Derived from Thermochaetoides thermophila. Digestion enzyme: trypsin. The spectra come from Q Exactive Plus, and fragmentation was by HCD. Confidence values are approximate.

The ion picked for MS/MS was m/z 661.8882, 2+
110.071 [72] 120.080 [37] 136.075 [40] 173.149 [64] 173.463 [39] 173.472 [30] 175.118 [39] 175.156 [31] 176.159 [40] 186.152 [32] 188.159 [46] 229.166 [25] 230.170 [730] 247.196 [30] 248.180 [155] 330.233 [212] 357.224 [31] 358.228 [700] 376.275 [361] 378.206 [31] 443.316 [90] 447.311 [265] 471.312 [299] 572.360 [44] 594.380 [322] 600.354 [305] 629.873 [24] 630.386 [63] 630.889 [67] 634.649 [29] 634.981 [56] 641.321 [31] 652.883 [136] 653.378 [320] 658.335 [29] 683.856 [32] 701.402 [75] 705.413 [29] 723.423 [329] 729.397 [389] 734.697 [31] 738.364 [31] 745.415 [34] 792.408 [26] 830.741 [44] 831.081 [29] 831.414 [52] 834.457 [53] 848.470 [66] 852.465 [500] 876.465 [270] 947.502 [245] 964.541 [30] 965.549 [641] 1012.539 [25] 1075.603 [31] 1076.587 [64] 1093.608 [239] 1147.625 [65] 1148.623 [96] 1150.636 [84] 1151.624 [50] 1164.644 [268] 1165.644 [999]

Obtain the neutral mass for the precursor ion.
First m/z − 1.00728, then × 2: 1321.762 Da.

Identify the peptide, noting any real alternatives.
[TMT6plex]-QIEEFAK[TMT6plex] (very strong, 99%)

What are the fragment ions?
y1 = 376.275; y2 = 447.311; y3 = 594.380; y4 = 723.423; y5 = 852.465; y6 = 965.549; b1 = 358.228; b2 = 471.312; b3 = 600.354; b4 = 729.397; b5 = 876.465; b6 = 947.502; y4-H2O = 705.413; y5-H2O = 834.457; a1 = 330.233; a2 = 443.316; a3 = 572.360; a4 = 701.402; a5 = 848.470; p-H2O(2+) = 652.883; p-NH3(2+) = 653.378; immonium F = 120.080; cleaved tag = 230.170

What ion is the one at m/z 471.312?
It is b2 at m/z 471.312: the first 2 residues (QI), charge 1+.